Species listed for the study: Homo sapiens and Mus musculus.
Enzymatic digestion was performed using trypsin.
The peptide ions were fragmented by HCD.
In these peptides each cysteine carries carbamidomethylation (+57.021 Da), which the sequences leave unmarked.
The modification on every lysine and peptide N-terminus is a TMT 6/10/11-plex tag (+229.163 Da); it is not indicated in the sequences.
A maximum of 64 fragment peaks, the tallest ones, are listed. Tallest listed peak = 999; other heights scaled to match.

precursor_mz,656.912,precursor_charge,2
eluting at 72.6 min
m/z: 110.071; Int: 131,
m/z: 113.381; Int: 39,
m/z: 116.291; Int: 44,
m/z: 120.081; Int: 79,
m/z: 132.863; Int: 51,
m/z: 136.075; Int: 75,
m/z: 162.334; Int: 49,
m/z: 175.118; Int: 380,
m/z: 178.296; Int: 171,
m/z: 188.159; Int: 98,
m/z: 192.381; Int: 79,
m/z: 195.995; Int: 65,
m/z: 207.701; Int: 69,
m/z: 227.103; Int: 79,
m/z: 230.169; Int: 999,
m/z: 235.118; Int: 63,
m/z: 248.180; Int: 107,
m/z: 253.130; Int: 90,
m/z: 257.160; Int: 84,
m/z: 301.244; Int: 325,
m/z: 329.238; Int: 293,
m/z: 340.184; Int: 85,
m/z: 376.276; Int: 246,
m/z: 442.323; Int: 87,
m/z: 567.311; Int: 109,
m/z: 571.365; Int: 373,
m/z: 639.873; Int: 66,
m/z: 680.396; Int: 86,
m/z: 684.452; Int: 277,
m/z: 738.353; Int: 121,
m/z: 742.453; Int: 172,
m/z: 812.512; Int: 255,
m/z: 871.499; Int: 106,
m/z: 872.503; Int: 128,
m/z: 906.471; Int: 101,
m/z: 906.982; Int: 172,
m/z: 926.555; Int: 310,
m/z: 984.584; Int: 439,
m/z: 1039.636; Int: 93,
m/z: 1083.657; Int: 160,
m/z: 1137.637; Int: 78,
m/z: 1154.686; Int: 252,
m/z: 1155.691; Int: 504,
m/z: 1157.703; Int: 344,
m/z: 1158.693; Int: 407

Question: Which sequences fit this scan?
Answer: VIELQNIVR
Reliability: very strong

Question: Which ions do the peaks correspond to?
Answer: y1 (175.118), whole tag (230.169), y2-NH3 (257.160), a1 (301.244), b1 (329.238), b2 (442.323), b3 (571.365), b4 (684.452), y6 (742.453), b5 (812.512), y7 (871.499), b6 (926.555), y8 (984.584), b7 (1039.636)

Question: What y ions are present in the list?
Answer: y1, y6, y7 and y8.